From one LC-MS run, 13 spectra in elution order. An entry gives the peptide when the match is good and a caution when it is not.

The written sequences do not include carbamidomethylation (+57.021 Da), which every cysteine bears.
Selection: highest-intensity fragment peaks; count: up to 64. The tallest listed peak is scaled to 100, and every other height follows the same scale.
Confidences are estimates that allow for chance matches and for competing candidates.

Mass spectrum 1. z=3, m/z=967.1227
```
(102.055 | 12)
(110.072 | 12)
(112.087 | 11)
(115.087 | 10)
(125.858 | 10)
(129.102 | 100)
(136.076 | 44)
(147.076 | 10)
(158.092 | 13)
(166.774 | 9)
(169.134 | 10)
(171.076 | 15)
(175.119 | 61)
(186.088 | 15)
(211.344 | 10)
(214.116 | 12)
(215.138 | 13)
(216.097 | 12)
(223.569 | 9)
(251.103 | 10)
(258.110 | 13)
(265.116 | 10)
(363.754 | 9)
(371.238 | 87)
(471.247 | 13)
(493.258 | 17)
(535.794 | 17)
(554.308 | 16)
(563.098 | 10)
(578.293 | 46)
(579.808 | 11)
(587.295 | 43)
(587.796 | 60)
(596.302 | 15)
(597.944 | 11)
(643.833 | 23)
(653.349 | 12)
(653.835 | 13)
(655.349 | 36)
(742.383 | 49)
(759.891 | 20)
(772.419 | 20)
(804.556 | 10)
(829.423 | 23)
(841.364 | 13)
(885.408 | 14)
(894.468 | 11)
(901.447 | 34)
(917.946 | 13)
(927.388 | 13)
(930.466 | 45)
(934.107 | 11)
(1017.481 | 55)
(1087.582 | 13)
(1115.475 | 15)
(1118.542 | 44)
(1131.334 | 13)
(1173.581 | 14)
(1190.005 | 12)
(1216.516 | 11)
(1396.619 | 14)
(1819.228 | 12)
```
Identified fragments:
  175.119 y1
  371.238 y3
  927.388 y9
  1115.475 y11
  1216.516 y12
  772.419 b7
  596.302 b12^2+
  759.891 b15^2+
  158.092 y1-17
  554.308 y6-98
  655.349 y7-98
  742.383 y8-98
  829.423 y9-98
  930.466 y10-98
  1017.481 y11-98
  1118.542 y12-98
  1396.619 y14-98
  493.258 b10-18^2+
  1173.581 b12-18
  587.295 b12-18^2+
  587.796 b12-17^2+
  643.833 b13-18^2+
  215.138 int. TL
  216.097 int. TGG
  265.116 int. YT
  102.055 immonium E
  112.087 immonium R-17
  136.076 immonium Y
Interpretation: RKVTGTEGSSSTLVDYTSTSSTGGS[+79.9663]PVR at M+2
Match probability: 90%
Next best: none close

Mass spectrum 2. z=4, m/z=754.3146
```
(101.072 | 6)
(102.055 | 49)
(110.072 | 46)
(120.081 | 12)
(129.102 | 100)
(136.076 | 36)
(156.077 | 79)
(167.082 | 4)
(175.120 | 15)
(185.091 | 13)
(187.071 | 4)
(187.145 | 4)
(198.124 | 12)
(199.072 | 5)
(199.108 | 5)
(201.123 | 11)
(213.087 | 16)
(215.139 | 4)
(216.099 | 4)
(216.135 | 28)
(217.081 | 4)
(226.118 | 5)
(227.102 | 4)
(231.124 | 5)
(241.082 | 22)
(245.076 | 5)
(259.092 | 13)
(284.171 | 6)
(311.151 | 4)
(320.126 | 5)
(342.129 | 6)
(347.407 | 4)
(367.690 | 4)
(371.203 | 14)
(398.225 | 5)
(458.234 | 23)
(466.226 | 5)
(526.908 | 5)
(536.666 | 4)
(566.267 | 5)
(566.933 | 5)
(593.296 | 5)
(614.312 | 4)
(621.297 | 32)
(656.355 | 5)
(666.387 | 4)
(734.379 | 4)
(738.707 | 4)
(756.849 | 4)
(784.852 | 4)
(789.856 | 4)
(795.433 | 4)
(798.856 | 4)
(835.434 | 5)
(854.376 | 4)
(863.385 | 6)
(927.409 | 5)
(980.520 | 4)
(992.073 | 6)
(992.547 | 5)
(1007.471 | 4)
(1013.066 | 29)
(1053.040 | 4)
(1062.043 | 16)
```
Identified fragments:
  156.077 y1
  284.171 y2
  371.203 y3
  458.234 y4
  621.297 y5
  311.151 y5^2+
  734.379 y6
  367.690 y6^2+
  835.434 y7
  216.135 b2
  666.387 b6
  795.433 b7
  398.225 b7^2+
  593.296 b10^2+
  198.124 b2-18
  199.108 b2-17
  756.849 b13-98^2+
  187.145 int. TL-28
  201.123 int. SL
  215.139 int. TL
  217.081 int. DE-28
  241.082 int. EE-18
  245.076 int. DE
  259.092 int. EE
  466.226 int. YSSK
  101.072 immonium Q
  102.055 immonium E
  110.072 immonium H
  120.081 immonium F
  136.076 immonium Y
Interpretation: KSLLSHEFQDET[+79.9663]DT[+79.9663]EEETLYSSKH at M+1
Match probability: 90%
Next best: KSLLSHEFQDET[+79.9663]DTEEET[+79.9663]LYSSKH at M+1 (5%)
Same sequence; the site is what is uncertain.

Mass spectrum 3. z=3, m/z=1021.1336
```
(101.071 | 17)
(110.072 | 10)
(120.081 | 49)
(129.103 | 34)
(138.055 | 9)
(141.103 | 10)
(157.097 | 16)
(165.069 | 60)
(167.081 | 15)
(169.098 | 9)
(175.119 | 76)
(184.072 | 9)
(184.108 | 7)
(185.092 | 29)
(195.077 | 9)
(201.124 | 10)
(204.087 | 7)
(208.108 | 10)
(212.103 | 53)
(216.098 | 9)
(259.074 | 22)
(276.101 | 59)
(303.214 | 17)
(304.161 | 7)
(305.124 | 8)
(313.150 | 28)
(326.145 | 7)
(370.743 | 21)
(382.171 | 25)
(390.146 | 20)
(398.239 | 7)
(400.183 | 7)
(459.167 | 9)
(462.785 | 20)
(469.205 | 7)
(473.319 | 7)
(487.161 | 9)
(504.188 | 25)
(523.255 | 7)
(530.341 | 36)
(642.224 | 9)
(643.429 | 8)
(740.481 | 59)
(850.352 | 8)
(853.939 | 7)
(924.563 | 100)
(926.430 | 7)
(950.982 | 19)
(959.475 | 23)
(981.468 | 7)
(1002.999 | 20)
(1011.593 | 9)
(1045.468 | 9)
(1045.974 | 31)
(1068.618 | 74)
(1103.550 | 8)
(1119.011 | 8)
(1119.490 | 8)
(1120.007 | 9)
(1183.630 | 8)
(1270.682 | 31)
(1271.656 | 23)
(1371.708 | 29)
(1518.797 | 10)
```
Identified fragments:
  175.119 y1
  303.214 y2
  473.319 y4
  530.341 y5
  643.429 y6
  740.481 y7
  370.743 y7^2+
  924.563 y9
  462.785 y9^2+
  1011.593 y10
  1068.618 y11
  1183.630 y12
  1270.682 y13
  1371.708 y14
  1518.797 y15
  853.939 y17^2+
  959.475 y19^2+
  1002.999 y20^2+
  276.101 b2
  390.146 b3
  504.188 b4
  950.982 y19-17^2+
  212.103 b2-64
  259.074 b2-17
  326.145 b3-64
  487.161 b4-17
  157.097 int. PS-28
  167.081 int. PS-18
  185.092 int. PS
  201.124 int. SI
  216.098 int. NT
  313.150 int. PNT
  400.183 int. SPNT
  101.071 immonium Q
  120.081 immonium F
Interpretation: M[+15.9949]QNNSS[+79.9663]PSISPNTSFTSDGSPSPLGGIKR at M+2
Match probability: 75%
Next best: M[+15.9949]QNNSSPS[+79.9663]ISPNTSFTSDGSPSPLGGIKR at M+2 (10%); M[+15.9949]QNNS[+79.9663]SPSISPNTSFTSDGSPSPLGGIKR at M+2 (10%)
Same sequence; the site is what is uncertain.

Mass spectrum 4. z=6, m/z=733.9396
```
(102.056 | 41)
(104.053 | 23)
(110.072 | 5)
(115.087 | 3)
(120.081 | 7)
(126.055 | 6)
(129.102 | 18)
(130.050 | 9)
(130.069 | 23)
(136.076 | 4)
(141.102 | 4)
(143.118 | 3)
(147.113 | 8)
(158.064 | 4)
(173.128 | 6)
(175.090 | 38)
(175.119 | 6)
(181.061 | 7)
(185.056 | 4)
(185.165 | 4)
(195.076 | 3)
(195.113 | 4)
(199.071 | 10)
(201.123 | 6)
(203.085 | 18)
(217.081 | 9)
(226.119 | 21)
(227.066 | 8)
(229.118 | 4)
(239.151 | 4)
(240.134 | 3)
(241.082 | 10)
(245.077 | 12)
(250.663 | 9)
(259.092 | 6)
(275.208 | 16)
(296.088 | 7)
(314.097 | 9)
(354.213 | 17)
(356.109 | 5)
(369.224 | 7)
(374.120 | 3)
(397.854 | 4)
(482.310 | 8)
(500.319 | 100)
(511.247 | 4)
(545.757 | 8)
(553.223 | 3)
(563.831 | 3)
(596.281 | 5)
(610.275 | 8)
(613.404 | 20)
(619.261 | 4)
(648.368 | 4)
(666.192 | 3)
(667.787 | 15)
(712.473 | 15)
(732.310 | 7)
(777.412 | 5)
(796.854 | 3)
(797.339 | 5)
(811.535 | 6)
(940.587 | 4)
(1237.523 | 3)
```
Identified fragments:
  147.113 y1
  275.208 y2
  500.319 y4
  250.663 y4^2+
  613.404 y5
  712.473 y6
  811.535 y7
  940.587 y8
  563.831 y10^2+
  203.085 b2
  129.102 y1-18
  482.310 y4-18
  175.090 a2
  195.113 int. PP
  201.123 int. EV-28
  217.081 int. ED-28
  226.119 int. PQ
  227.066 int. ED-18
  229.118 int. EV
  241.082 int. EE-18
  245.077 int. ED
  259.092 int. EE
  354.213 int. PQK
  356.109 int. EED-18
  374.120 int. EED
  648.368 int. PPPKEV
  102.056 immonium E
  104.053 immonium M
Interpretation: MAPPPKEVEEDS[+79.9663]EDEEM[+15.9949]S[+79.9663]EDEEDDS[+79.9663]S[+79.9663]GEEVVIPQKK
Match probability: 60%
Next best: something else (40%)

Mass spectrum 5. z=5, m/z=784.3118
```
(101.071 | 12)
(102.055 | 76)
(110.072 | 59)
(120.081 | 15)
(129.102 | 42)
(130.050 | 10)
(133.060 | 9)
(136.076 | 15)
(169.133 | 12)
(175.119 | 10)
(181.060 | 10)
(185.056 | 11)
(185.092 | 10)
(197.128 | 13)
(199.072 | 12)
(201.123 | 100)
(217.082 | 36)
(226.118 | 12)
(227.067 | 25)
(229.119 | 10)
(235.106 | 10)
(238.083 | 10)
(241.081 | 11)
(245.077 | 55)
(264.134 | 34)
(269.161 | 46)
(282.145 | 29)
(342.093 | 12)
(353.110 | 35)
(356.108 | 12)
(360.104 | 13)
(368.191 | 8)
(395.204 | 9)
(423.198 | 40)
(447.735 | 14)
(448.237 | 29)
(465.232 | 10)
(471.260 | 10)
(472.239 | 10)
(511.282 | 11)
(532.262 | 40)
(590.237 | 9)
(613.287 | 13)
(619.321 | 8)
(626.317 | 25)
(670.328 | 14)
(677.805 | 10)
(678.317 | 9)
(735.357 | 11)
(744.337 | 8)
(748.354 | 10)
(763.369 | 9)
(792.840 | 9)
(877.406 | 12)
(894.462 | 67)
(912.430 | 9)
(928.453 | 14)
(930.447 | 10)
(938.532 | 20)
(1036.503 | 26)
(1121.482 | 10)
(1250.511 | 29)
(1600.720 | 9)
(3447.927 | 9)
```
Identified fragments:
  269.161 y2
  894.462 y8
  447.735 y8^2+
  613.287 y11^2+
  677.805 y12^2+
  792.840 y14^2+
  229.119 b2
  423.198 b4
  619.321 b6
  748.354 b7
  877.406 b8
  1121.482 b10
  1250.511 b11
  201.123 a2
  395.204 a4
  342.093 int. DED-18
  360.104 int. DED
  472.239 int. KDLD
  626.317 int. PGKDLD
  101.071 immonium Q
  102.055 immonium E
  110.072 immonium H
  448.237 y8^2+ isotope
Interpretation: DLGHPVEEEDELES[+79.9663]GDQEDEDDESEDPGKDLDHI at M+1
Match probability: 90%
Next best: none close

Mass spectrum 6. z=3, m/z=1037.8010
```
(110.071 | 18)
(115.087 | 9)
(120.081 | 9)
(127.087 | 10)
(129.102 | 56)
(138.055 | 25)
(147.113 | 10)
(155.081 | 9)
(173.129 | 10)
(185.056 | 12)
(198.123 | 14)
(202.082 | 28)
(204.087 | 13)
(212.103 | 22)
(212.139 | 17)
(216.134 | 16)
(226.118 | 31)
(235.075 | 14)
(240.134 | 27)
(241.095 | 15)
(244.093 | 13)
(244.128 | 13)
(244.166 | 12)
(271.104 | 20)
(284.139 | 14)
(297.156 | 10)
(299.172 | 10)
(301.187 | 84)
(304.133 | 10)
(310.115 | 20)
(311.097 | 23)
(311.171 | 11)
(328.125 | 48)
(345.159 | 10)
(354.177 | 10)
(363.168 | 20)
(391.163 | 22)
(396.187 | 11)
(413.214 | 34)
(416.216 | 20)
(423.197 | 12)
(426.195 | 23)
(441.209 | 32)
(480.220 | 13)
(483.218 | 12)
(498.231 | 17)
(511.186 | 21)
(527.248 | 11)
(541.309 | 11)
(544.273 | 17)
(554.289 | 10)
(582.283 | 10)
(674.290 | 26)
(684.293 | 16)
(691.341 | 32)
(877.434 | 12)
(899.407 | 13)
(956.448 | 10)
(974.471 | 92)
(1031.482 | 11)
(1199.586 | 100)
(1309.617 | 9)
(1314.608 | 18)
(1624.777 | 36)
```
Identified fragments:
  147.113 y1
  244.166 y2
  301.187 y3
  416.216 y4
  544.273 y5
  691.341 y6
  974.471 y8
  1199.586 y10
  1314.608 y11
  1624.777 y14
  202.082 b2
  129.102 y1-18
  527.248 y5-17
  185.056 b2-17
  271.104 b3-98
  328.125 b4-98
  441.209 b5-98
  498.231 b6-98
  684.293 b8-98
  127.087 int. GP-28
  155.081 int. GP
  198.123 int. PQ-28
  212.103 int. PN
  216.134 int. SK
  226.118 int. PQ
  235.075 int. M[+15.9949]S
  244.093 int. QD
  244.128 int. VSG
  284.139 int. PW
  304.133 int. GVM[+15.9949]
  311.171 int. PNV
  345.159 int. M[+15.9949]SK-18
  363.168 int. M[+15.9949]SK
  391.163 int. FQD
  426.195 int. PNVD
  674.290 int. PWFQD
  120.081 immonium F
Interpretation: SNS[+79.9663]GLGGEVSGVM[+15.9949]SKPNVDPQPWFQDGPK at M+1
Match probability: 75%
Next best: SNSGLGGEVS[+79.9663]GVM[+15.9949]SKPNVDPQPWFQDGPK at M+1 (15%); SNSGLGGEVSGVM[+15.9949]S[+79.9663]KPNVDPQPWFQDGPK at M+1 (10%)
Same sequence; the site is what is uncertain.

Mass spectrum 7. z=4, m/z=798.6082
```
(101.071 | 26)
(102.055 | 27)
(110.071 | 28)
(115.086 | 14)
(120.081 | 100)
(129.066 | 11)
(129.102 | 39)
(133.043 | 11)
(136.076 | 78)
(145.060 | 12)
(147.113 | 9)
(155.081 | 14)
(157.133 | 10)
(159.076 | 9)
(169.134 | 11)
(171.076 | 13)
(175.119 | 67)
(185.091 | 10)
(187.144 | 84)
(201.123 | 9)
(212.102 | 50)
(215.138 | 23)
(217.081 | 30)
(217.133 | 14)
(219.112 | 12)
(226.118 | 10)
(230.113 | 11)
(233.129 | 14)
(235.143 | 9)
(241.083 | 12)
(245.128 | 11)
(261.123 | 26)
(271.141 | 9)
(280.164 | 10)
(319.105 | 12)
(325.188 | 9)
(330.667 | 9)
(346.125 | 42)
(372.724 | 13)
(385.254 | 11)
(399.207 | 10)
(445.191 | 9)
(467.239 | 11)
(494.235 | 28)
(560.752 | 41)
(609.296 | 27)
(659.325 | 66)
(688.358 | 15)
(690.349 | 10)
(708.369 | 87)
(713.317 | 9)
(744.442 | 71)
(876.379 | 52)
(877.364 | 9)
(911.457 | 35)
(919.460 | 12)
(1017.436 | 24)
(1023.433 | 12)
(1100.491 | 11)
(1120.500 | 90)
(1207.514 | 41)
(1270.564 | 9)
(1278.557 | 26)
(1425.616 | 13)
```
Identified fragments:
  175.119 y1
  399.207 y3
  659.325 y5
  876.379 y7
  1023.433 y8
  1120.500 y9
  560.752 y9^2+
  1207.514 y10
  1278.557 y11
  1425.616 y12
  713.317 y12^2+
  215.138 b2
  1017.436 b9
  609.296 b6-98
  708.369 b7-98
  919.460 b9-98
  187.144 a2
  101.071 int. GA-28
  129.066 int. GA
  145.060 int. SG
  159.076 int. SA
  185.091 int. SP
  201.123 int. LS
  212.102 int. PN
  217.133 int. PF-28
  219.112 int. AF
  230.113 int. GAT
  233.129 int. PY-28
  245.128 int. PF
  261.123 int. PY
  319.105 int. CSA
  325.188 int. PNI
  110.071 immonium H
  120.081 immonium F
  133.043 immonium C(cam)
  136.076 immonium Y
Interpretation: TLSTHS[+79.9663]VPNISGATCSAFASPFGCPYSHR at M+2
Match probability: 50%
Next best: TLS[+79.9663]THSVPNISGATCSAFASPFGCPYSHR at M+2 (25%); TLST[+79.9663]HSVPNISGATCSAFASPFGCPYSHR at M+2 (10%)
Same sequence; the site is what is uncertain.

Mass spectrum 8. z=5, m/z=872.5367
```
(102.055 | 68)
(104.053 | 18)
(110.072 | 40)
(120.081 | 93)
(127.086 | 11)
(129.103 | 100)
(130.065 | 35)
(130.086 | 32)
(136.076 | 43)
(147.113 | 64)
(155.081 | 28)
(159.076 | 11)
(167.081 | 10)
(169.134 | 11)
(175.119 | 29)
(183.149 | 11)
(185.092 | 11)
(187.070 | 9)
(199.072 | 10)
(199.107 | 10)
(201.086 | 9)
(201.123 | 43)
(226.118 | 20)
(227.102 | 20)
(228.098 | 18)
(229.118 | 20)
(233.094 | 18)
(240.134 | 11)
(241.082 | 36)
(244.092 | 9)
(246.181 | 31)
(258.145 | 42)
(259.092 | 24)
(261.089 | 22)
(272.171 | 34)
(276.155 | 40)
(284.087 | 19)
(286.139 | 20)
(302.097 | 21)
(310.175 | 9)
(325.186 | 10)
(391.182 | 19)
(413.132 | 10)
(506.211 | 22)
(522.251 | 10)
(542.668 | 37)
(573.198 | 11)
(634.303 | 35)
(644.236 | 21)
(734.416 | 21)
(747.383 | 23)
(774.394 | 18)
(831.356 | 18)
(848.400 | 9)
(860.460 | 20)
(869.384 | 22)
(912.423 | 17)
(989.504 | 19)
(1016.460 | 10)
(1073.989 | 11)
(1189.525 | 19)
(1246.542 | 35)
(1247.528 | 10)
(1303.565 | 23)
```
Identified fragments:
  147.113 y1
  276.155 y2
  391.182 y3
  506.211 y4
  634.303 y5
  747.383 y6
  860.460 y7
  989.504 y8
  1016.460 y17^2+
  1073.989 y18^2+
  1246.542 y21^2+
  831.356 y21^3+
  261.089 b2
  129.103 y1-18
  130.086 y1-17
  258.145 y2-18
  573.198 b6-98
  644.236 b7-98
  233.094 a2
  244.092 int. EGG
  286.139 int. GDL
  302.097 int. ADD
  102.055 immonium E
  104.053 immonium M
Interpretation: MES[+79.9663]EGGADDS[+79.9663]AEEGDLLDDDDNEDRGDDQLELIKDDEK at M+1
Match probability: 85%
Next best: something else (15%)

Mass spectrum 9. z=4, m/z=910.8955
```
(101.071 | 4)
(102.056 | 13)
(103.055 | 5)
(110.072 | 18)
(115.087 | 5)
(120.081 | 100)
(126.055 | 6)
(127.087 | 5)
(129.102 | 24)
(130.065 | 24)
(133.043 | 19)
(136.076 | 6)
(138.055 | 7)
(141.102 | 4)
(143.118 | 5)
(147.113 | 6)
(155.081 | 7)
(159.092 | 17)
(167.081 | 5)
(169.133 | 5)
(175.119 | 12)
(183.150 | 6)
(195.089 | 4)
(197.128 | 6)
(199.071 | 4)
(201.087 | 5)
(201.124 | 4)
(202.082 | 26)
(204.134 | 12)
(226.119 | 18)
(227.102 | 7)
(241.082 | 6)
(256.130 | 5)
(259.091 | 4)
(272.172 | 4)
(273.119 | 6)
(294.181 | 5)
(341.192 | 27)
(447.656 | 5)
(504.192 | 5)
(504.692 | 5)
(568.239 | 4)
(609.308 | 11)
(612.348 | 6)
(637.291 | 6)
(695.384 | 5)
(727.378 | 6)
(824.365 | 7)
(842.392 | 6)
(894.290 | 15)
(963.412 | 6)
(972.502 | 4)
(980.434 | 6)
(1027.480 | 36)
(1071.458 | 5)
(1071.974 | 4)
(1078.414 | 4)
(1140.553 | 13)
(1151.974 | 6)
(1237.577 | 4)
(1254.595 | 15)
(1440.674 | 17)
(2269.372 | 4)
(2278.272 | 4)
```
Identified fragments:
  147.113 y1
  204.134 y2
  341.192 y3
  612.348 y6
  727.378 y7
  842.392 y8
  1027.480 y10
  1140.553 y11
  1254.595 y12
  1440.674 y13
  1071.458 y21^2+
  202.082 b2
  273.119 b3
  894.290 b8
  1078.414 b10
  129.102 y1-18
  1237.577 y12-17
  568.239 b6-98
  980.434 b10-98
  195.089 int. HG
  201.087 int. AE
  101.071 immonium Q
  102.056 immonium E
  110.072 immonium H
  120.081 immonium F
  133.043 immonium C(cam)
  159.092 immonium W
Interpretation: SNAPS[+79.9663]ENNLAFLCGGSGDQAEWNLGQDDSALHGK at M+1
Match probability: 80%
Next best: SNAPS[+79.9663]ENNLAFLCGGSGDQ[+0.9840]AEWNLGQDDSALHGK (10%)
Either deamidation, or the instrument picked a heavier isotope.

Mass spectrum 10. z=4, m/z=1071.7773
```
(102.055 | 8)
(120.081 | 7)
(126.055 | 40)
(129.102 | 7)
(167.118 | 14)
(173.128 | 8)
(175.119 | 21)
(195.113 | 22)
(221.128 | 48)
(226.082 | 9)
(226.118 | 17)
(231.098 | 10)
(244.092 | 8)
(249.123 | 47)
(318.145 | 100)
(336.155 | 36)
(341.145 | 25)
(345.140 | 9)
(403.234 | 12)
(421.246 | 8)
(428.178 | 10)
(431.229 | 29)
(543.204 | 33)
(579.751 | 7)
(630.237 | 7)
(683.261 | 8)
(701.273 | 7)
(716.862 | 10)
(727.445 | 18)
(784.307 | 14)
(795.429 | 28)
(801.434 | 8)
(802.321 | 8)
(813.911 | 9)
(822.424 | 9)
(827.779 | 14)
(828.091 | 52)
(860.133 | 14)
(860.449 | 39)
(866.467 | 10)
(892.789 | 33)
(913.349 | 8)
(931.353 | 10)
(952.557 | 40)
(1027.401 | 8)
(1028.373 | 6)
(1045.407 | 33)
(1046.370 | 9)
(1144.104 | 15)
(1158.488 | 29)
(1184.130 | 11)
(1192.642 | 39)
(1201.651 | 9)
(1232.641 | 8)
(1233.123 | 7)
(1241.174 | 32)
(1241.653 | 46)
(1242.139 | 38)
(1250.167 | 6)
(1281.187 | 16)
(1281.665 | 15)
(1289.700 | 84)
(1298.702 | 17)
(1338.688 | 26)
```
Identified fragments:
  175.119 y1
  727.445 y7
  952.557 y9
  828.091 y22^3+
  1338.688 y24^2+
  892.789 y24^3+
  249.123 b2
  336.155 b3
  1144.104 y21-98^2+
  1192.642 y22-98^2+
  1233.123 y22-17^2+
  1241.174 y23-98^2+
  1289.700 y24-98^2+
  318.145 b3-18
  431.229 b4-18
  221.128 a2
  167.118 int. PP-28
  195.113 int. PP
  226.118 int. PQ
  231.098 int. TE
  244.092 int. QD
  341.145 int. PQD
  345.140 int. TEN
  428.178 int. PQDS
  543.204 int. PQDSD
  630.237 int. PQDSDS
  102.055 immonium E
  120.081 immonium F
Interpretation: TFSIPQDSDSATENIPPPPVS[+79.9663]NLEVNQERSPQPAAVLTR at M+2
Match probability: 40%
Next best: TFSIPQDSDSATENIPPPPVSNLEVNQERS[+79.9663]PQPAAVLTR at M+2 (20%); something else (40%)
Same sequence; the site is what is uncertain.

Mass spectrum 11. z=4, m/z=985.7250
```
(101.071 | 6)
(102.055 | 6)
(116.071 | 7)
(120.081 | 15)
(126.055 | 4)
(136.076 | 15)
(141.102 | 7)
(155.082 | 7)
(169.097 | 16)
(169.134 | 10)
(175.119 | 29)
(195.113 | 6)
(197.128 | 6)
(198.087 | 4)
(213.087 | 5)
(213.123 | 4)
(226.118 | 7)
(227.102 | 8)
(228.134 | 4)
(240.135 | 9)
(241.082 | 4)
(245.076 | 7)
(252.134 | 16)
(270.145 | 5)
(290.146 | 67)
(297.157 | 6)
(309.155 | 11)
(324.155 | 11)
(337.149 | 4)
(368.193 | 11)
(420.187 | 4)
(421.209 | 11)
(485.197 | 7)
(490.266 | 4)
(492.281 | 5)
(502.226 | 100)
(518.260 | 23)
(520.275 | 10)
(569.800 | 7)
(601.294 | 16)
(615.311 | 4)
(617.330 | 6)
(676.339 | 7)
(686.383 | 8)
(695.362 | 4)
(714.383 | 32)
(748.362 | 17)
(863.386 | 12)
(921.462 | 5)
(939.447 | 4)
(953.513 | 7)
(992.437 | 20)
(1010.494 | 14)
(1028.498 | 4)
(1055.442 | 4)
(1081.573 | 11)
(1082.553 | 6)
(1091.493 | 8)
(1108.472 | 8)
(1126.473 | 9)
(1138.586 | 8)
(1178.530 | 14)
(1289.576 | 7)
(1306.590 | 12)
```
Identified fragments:
  175.119 y1
  290.146 y2
  502.226 y4
  601.294 y5
  748.362 y6
  863.386 y7
  992.437 y8
  1091.493 y9
  1178.530 y10
  1306.590 y11
  1055.442 b10
  1126.473 b11
  485.197 y4-17
  1028.498 b11-98
  1108.472 b11-18
  141.102 int. PA-28
  155.082 int. GP
  169.097 int. PA
  169.134 int. PV-28
  195.113 int. PP
  197.128 int. PV
  213.087 int. PD
  226.118 int. GPA
  227.102 int. PE
  228.134 int. VQ
  240.135 int. AAP
  245.076 int. ED
  252.134 int. PAT-18
  270.145 int. PAT
  324.155 int. PPE
  421.209 int. PPPE
  518.260 int. PPPPE
  520.275 int. PPEPV
  615.311 int. PPPPEP
  617.330 int. PPPEPV
  101.071 immonium Q
  102.055 immonium E
  120.081 immonium F
Interpretation: LFGTS[+79.9663]PATEAAPPPPEPVPAAEGPATVQSVEDFVPDDR at M+1
Match probability: 75%
Next best: LFGT[+79.9663]SPATEAAPPPPEPVPAAEGPATVQSVEDFVPDDR at M+1 (10%); LFGTSPAT[+79.9663]EAAPPPPEPVPAAEGPATVQSVEDFVPDDR at M+1 (5%)
Same sequence; the site is what is uncertain.

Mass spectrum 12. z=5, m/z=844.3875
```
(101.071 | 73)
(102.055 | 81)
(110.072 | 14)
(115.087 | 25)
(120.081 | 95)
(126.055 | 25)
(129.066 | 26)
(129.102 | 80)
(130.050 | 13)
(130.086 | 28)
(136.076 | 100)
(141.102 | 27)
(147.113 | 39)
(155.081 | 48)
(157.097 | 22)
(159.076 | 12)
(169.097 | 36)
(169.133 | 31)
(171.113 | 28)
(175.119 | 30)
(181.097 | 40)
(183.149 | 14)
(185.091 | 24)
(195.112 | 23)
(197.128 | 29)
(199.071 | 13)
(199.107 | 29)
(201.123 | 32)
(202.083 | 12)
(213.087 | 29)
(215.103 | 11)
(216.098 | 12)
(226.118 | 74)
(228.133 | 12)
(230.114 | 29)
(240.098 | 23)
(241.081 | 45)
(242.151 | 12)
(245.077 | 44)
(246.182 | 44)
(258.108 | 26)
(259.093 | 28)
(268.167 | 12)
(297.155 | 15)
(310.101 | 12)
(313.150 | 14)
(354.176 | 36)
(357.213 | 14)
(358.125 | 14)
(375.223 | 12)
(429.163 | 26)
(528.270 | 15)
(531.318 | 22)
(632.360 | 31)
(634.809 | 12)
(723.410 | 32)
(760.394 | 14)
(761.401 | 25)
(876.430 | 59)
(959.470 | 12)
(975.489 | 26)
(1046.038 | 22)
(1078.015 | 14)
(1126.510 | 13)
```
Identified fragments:
  147.113 y1
  246.182 y2
  375.223 y3
  531.318 y5
  632.360 y6
  761.401 y7
  876.430 y8
  975.489 y9
  760.394 b7
  129.102 y1-18
  130.086 y1-17
  357.213 y3-18
  240.098 int. GEA-18
  258.108 int. GEA
  101.071 immonium Q
  102.055 immonium E
  120.081 immonium F
Interpretation: FKVQGEAVS[+79.9663]NIQENTQTPTVQEESEEEEVDETGVEVK at M+2
Match probability: 60%
Next best: FKVQGEAVSNIQENTQT[+79.9663]PTVQEESEEEEVDETGVEVK at M+2 (10%); something else (30%)
Same sequence; the site is what is uncertain.

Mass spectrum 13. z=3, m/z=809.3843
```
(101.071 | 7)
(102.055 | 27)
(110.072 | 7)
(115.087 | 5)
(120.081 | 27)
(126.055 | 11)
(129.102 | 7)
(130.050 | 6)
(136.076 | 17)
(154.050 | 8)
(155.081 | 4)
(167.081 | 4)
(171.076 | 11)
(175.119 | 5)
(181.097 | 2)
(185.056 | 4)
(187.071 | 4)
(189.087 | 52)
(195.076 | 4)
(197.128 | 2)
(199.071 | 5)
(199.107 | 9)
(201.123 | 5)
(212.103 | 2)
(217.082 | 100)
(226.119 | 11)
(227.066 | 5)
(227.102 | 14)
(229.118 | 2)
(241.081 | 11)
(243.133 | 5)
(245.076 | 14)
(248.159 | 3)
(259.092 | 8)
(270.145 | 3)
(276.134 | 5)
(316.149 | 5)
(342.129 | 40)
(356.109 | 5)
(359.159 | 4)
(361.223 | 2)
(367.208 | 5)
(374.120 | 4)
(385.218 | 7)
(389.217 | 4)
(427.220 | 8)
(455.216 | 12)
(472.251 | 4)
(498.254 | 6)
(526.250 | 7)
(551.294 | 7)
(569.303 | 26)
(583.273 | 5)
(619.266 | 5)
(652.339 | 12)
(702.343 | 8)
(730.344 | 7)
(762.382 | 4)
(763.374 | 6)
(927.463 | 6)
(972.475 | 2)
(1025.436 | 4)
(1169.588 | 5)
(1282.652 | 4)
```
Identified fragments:
  248.159 y2
  385.218 y3
  472.251 y4
  569.303 y5
  1025.436 y8
  217.082 b2
  316.149 b3
  129.102 y1-18
  367.208 y3-18
  551.294 y5-18
  652.339 y6-98
  927.463 y8-98
  1169.588 y10-98
  199.071 b2-18
  189.087 a2
  197.128 int. VP
  199.107 int. PE-28
  201.123 int. EV-28
  227.066 int. ED-18
  227.102 int. PE
  229.118 int. EV
  243.133 int. IE
  245.076 int. ED
  276.134 int. FQ
  342.129 int. PED
  389.217 int. LFQ
  455.216 int. EVPE
  526.250 int. PEDLA
  583.273 int. PEDLAG
  101.071 immonium Q
  102.055 immonium E
  110.072 immonium H
  120.081 immonium F
Interpretation: SEVPEDLAGFIELFQT[+79.9663]PSHTK at M+1
Match probability: 90%
Next best: none close

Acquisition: Sample origin: Homo sapiens. Recorded for this sample: health: multiple myeloma; strain: MM.1S; extract: phosphopeptide enrichment (Fe3+-IMAC). Protein digestion was performed with trypsin. Instrument and fragmentation method: Q Exactive Plus, HCD.